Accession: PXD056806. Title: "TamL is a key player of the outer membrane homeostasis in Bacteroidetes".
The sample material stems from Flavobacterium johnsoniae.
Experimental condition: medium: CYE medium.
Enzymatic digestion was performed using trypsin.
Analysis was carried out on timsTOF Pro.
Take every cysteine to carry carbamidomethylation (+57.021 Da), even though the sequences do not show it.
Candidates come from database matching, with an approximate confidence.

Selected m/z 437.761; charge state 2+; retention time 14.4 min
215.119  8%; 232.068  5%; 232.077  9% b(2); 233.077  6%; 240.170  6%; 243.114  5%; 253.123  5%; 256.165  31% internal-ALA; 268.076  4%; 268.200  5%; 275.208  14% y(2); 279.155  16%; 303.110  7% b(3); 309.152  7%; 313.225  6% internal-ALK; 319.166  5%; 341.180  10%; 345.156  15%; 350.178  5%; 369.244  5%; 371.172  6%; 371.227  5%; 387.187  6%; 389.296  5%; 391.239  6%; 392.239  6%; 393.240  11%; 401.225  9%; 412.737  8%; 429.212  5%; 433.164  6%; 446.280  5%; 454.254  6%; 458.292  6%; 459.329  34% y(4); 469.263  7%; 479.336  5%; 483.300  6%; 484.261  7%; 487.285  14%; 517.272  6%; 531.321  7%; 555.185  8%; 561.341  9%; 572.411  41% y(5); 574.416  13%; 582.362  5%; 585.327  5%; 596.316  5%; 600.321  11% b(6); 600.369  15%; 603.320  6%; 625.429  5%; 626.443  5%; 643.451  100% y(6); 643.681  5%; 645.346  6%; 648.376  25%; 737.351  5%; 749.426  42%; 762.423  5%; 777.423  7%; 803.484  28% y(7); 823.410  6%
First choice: ACALALKK
Certainty: 0.99
Formula: C38H71N11O10S; Share of listed intensity explained: 40%; Backbone bonds with an ion: 5 of 7; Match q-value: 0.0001; Observed mass: 873.507 Da